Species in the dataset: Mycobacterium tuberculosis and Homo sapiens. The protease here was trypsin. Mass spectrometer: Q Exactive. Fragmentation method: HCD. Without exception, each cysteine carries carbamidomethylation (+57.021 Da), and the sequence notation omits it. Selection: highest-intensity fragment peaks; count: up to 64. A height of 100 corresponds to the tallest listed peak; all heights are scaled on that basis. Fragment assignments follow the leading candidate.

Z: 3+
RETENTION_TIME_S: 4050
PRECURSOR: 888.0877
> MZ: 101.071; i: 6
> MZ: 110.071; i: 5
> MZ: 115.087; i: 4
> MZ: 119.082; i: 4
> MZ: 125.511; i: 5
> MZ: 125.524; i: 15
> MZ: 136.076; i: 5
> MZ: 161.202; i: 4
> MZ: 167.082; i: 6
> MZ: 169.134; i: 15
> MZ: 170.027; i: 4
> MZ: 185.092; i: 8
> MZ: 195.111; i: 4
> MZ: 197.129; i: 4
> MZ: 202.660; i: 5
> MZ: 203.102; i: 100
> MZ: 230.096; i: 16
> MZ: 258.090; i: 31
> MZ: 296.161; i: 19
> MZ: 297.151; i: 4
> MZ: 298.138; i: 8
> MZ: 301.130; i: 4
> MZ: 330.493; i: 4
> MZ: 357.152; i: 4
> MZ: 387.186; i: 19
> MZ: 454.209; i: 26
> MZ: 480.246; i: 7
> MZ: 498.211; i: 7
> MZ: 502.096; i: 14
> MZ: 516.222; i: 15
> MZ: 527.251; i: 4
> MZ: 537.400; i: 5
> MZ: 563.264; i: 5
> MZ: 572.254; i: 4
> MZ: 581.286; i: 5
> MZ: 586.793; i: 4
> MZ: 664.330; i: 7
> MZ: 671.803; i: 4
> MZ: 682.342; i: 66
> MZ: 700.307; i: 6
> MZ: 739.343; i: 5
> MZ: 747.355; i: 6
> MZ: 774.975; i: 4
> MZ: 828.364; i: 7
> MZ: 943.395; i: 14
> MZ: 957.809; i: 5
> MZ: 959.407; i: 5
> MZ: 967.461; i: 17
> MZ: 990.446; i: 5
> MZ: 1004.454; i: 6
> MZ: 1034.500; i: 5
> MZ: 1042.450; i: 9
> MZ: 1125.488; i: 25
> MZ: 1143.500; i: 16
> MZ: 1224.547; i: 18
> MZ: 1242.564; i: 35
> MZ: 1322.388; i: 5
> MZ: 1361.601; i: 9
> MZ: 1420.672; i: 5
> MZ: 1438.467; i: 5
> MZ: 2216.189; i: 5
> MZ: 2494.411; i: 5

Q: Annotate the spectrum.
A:
m/z 203.102: y2
m/z 682.342: y7
m/z 1242.564: b11
m/z 258.090: internal-PC
m/z 454.209: internal-VPCP
m/z 1125.488: b10-H2O
m/z 296.161: internal-TPP
m/z 387.186: y4
m/z 1224.547: b11-H2O
m/z 967.461: y10
m/z 1143.500: b10
m/z 230.096: internal-PC-CO
m/z 169.134: internal-VP-CO
m/z 516.222: b4
m/z 943.395: b8
m/z 1042.450: b9
m/z 185.092: y2-H2O
m/z 298.138: b5-H2O++
m/z 480.246: internal-PSTPP
m/z 828.364: b7
m/z 498.211: b4-H2O
m/z 664.330: y7-H2O
m/z 101.071: Q immonium
m/z 700.307: b6
m/z 1420.672: y14
m/z 136.076: Y immonium
m/z 110.071: H immonium
m/z 572.254: b10++
m/z 195.111: internal-PP
m/z 301.130: b2
m/z 197.129: internal-VP

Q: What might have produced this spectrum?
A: HYTNPSQDVTVPCPVPSTPPTPSPS, confident